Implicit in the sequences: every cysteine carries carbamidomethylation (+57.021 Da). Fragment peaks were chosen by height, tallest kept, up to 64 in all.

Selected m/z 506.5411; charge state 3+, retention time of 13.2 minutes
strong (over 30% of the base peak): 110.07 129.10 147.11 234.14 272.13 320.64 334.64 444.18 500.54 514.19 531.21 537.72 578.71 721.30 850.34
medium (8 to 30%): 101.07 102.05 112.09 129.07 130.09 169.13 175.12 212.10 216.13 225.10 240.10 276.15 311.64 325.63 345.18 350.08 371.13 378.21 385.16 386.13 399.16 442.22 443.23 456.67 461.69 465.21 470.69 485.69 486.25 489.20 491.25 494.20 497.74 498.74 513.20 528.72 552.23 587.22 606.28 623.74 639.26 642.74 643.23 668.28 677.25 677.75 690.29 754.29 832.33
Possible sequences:
1) RN(+0.98)GDSHEDDEQSK 99%
Modifications: deamidation on N2
Molecular formula: C57H88N20O29
Calculated mass: 1516.6026 Da
Mass error: -0.7 ppm
Explained intensity: 73%
Source protein: Dedicator of cytokinesis protein 9 (DOCK9, Q9BZ29)
Location: 292-304
Species: Homo sapiens
Order not fixed by the main ion series: R1-N2, G3-D4
Labelled peaks:
147.11	y1
234.14	y2
491.25	y4
606.28	y5
721.30	y6
850.34	y7
494.20	y8(2+)
537.72	y9(2+)
623.74	y11(2+)
272.13	b2
444.18	b4
531.21	b5
668.28	b6
334.64	b6(2+)
399.16	b7(2+)
456.67	b8(2+)
514.19	b9(2+)
578.71	b10(2+)
642.74	b11(2+)
129.10	y1-H2O
130.09	y1-NH3
216.13	y2-H2O
345.18	y3-NH3
832.33	y7-H2O
485.69	y8-NH3(2+)
528.72	y9-H2O(2+)
513.20	b5-H2O
325.63	b6-H2O(2+)
677.25	b12-H2O(2+)
677.75	b12-NH3(2+)
500.54	precursor-H2O(3+)
225.10	SH internal
101.07	imm. Q
102.05	imm. E
110.07	imm. H
112.09	imm. R-NH3

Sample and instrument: The sample was taken from Homo sapiens. The sample: material: primary fallopian tube epithelial cells. The proteins underwent trypsin digestion. Fragmentation type: HCD.